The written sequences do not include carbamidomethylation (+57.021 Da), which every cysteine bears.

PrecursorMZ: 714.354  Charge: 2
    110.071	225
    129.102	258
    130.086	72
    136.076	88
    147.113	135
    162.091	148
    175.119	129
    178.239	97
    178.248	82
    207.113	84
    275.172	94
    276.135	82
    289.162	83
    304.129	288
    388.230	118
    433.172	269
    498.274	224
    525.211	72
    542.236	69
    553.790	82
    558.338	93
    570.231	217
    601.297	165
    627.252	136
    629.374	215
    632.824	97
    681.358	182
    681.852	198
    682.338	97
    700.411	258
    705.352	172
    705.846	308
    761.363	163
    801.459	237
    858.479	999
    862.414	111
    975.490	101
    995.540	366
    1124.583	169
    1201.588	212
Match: (+26.02)-YNEHGTAAGIVNR
ID confidence: fairly high
Alternative assignments: none
Modified residues: an acetaldehyde adduct on the N-terminus; Monoisotopic mass: 1426.6953 Da; Share of listed intensity explained: 69%; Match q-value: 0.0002; Taxon: Prevotella intermedia; Residues whose order the peaks leave open: Y1-N2, G9-I10
Matched peaks:
y1: 175.119
y2: 289.162
y3: 388.230
y5: 558.338
y6: 629.374
y7: 700.411
y8: 801.459
y9: 858.479
y10: 995.540
y10^2: 498.274
y11: 1124.583
b2: 304.129
b3: 433.172
b4: 570.231
b5: 627.252
y11-H2O^2: 553.790
a1: 162.091
a2: 276.135
a4: 542.236
precursor-H2O^2: 705.352
precursor-NH3^2: 705.846
immonium H: 110.071
immonium Y: 136.076

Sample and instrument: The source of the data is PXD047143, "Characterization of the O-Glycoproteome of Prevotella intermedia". Source species: Prevotella intermedia ATCC 25611 = DSM 20706. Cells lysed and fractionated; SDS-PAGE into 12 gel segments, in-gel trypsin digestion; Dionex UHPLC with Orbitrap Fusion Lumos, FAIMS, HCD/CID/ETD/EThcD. Sample details: strain: ATCC 25611. Digestion enzyme: trypsin. Instrument and fragmentation method: Orbitrap Fusion Lumos, HCD.